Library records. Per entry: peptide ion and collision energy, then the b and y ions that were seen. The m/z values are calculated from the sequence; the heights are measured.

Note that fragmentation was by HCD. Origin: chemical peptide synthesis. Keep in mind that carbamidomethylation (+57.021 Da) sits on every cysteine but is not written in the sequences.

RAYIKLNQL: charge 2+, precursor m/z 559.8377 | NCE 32
pk 132.102 9 [y1]; pk 260.160 14 [y2]; pk 316.698 2 [b5(2+)]; pk 364.737 10 [y6(2+)]; pk 373.240 16 [b6(2+)]; pk 374.203 9 [y3]; pk 391.209 18 [b3]; pk 430.261 19 [b7(2+)];
pk 494.290 22 [b8(2+)]; pk 504.293 100 [b4]; pk 615.382 14 [y5]; pk 632.388 61 [b5]; pk 728.466 7 [y6]; pk 745.472 45 [b6]; pk 859.515 43 [b7]

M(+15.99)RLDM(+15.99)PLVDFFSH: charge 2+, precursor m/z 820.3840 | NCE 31
pk 156.077 100 [y1]; pk 243.109 69 [y2]; pk 304.144 2 [b2]; pk 388.675 2 [b6(2+)]; pk 390.177 16 [y3]; pk 445.217 8 [b7(2+)]; pk 494.751 5 [b8(2+)]; pk 532.255 17 [b4];
pk 537.246 22 [y4]; pk 552.265 9 [b9(2+)]; pk 625.799 3 [b10(2+)]; pk 652.273 17 [y5]; pk 679.290 11 [b5]; pk 751.341 7 [y6]; pk 889.427 5 [b7]; pk 961.478 7 [y8];
pk 988.495 7 [b8]; pk 1103.522 14 [b9]; pk 1108.513 4 [y9]; pk 1250.591 7 [b10]; pk 1397.659 9 [b11]; pk 1484.691 11 [b12]

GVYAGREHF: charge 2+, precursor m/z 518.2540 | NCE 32
pk 157.097 13 [b2]; pk 166.086 7 [y1]; pk 303.145 6 [y2]; pk 320.160 14 [b3]; pk 358.677 11 [y6(2+)]; pk 391.198 1 [b4]; pk 432.188 3 [y3]; pk 435.714 8 [b8(2+)];
pk 440.209 65 [y7(2+)]; pk 489.743 3 [y8(2+)]; pk 588.289 2 [y4]; pk 604.320 3 [b6]; pk 645.310 47 [y5]; pk 716.347 85 [y6]; pk 733.363 10 [b7]; pk 870.422 7 [b8];
pk 879.411 100 [y7]

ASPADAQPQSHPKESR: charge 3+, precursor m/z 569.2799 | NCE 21
pk 159.076 22 [b2]; pk 533.275 33 [y9(2+)]; pk 632.823 22 [y11(2+)]; pk 690.337 44 [y12(2+)]; pk 725.855 22 [y13(2+)]; pk 774.382 100 [y14(2+)]

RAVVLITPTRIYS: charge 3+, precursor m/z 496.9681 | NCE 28
pk 106.050 4 [y1]; pk 269.113 2 [y2]; pk 270.187 4 [b5(2+)]; pk 326.729 4 [b6(2+)]; pk 327.214 2 [b3]; pk 368.703 44 [y6(2+)]; pk 377.253 21 [b7(2+)]; pk 419.227 11 [y7(2+)];
pk 426.282 21 [b4]; pk 538.298 2 [y4]; pk 539.366 86 [b5]; pk 554.353 4 [b10(2+)]; pk 610.896 4 [b11(2+)]; pk 639.346 8 [y5]; pk 652.450 59 [b6]; pk 692.427 5 [b12(2+)];
pk 736.399 100 [y6]; pk 753.498 13 [b7]; pk 837.446 27 [y7]; pk 950.531 3 [y8]